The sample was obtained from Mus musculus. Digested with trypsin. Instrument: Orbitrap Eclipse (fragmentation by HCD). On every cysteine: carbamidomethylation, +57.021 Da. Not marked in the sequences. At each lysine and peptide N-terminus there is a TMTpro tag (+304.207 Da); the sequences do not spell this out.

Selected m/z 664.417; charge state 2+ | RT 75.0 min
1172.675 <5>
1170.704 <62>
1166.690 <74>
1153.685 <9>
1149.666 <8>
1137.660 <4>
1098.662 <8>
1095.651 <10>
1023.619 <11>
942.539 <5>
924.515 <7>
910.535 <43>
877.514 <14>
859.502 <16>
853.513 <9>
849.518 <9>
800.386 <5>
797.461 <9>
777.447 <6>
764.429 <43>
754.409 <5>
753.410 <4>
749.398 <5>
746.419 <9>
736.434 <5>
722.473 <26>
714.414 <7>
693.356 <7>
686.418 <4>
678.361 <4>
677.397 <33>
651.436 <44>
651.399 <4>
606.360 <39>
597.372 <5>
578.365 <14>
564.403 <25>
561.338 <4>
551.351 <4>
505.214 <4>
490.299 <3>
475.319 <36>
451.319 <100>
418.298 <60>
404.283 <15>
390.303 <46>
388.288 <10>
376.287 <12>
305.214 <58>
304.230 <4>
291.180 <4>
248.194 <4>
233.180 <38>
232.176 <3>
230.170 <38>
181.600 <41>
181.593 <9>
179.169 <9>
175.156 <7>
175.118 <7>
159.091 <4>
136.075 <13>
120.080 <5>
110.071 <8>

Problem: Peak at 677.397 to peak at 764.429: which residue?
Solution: Gap 87.032: serine (S), residue mass 87.032.

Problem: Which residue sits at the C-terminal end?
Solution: K (lysine).

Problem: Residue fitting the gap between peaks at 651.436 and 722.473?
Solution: The peaks are 71.037 apart, matching alanine (A) with residue mass 71.037.

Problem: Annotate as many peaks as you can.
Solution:
* 451.319 = y1
* 418.298 = b1
* 305.214 = cleaved tag
* 390.303 = a1
* 651.436 = y3
* 910.535 = y6
* 764.429 = b5
* 606.360 = b3
* 475.319 = b2
* 677.397 = b4
* 722.473 = y4
* 564.403 = y2
* 859.502 = b6-H2O
* 578.365 = a3
* 877.514 = b6
* 746.419 = b5-H2O
* 849.518 = a6
* 853.513 = y5
* 736.434 = a5

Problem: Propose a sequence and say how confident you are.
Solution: IGMASLK
Est. probability: 98%

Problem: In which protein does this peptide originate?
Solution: Long-chain fatty acid transport protein 2 (Slc27a2, O35488), residues 524 to 530; it is shared, with other genes numbering 1.

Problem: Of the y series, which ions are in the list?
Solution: y1, y2, y3, y4, y5 and y6.

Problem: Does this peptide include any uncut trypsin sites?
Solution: Count: 0.